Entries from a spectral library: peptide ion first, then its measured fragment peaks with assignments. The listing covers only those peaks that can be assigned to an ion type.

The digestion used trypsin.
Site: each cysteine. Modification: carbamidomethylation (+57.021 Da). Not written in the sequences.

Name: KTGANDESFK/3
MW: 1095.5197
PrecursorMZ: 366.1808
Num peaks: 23
84.045 30 imm. E-H2O
84.081 100 imm. K-NH3
87.056 22 imm. N
88.040 20 imm. D
102.056 29 imm. E
120.081 23 imm. F
129.103 57 y1-H2O
130.087 29 y1-NH3
147.113 37 y1
217.082 7 int(ES)
230.150 7 b2
245.078 4 int(DE)
287.172 15 b3
294.182 38 y2
358.207 25 b4
381.213 68 y3
455.226 6 b5-NH3
472.252 7 b5
492.243 17 y4-H2O
510.255 8 y4
570.252 17 b6-NH3
587.277 15 b6
625.284 15 y5
ID confidence: very strong